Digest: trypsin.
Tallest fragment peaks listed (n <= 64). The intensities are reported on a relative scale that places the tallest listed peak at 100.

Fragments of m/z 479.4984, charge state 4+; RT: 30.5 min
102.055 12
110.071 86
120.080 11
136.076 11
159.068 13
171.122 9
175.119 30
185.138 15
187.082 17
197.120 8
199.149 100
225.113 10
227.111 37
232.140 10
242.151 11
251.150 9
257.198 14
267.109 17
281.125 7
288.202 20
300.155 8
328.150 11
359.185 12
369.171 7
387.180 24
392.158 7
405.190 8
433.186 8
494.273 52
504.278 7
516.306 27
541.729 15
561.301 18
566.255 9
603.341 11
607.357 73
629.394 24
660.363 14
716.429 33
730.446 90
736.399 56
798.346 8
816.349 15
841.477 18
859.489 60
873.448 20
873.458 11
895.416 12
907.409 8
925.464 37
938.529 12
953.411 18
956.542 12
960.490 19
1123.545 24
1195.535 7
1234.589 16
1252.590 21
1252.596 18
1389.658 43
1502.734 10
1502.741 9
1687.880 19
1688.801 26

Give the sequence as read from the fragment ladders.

The precursor sits at m/z 479.4984 with charge 4+, so the neutral mass is 1913.964 Da.

y ladder from the C-terminus, baseline water + proton = 19.018:
y1 175.119: +156.101 = R
y(n) 494.273: +319.154 = a gap that could be R + Y
y(n) 607.357: +113.084 = L/I
y(n) 736.399: +129.042 = E
y(n) 873.458: +137.059 = H
y(n) 960.490: +87.032 = S
y(n) 1123.545: +163.055 = Y
y(n) 1252.596: +129.051 = E
y(n) 1389.658: +137.062 = H
y(n) 1502.741: +113.083 = L/I
y(n) 1688.801: +186.060 = a gap that could be W, or A + D, or E + G
Intact peptide (MH+) less the final y ion: 226.17 = tentatively L/I + L/I

These singly charged ions give only part of the sequence: <226.17><186.060>LHEYSHEL<319.154>R. Any L could be I.

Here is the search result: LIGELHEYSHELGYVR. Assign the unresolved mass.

LI accounts for the 226.17 gap (calc. 226.168).
GE accounts for the 186.060 gap (calc. 186.064).
GYV accounts for the 319.154 gap (calc. 319.153).
Peptide mass: 1913.964 Da (calculated).

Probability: 0.99
Annotation: immonium E 102.055, immonium H 110.071, immonium Y 136.076, y1+ 175.119, internal IGE 300.155, y4+ 494.273, y5+ 607.357, y6+ 736.399, y7+ 873.458, y8+ 960.490, y9+ 1123.545, y10-H2O+ 1234.589, y10+ 1252.596, y11+ 1389.658, y12+ 1502.741, y14+ 1688.801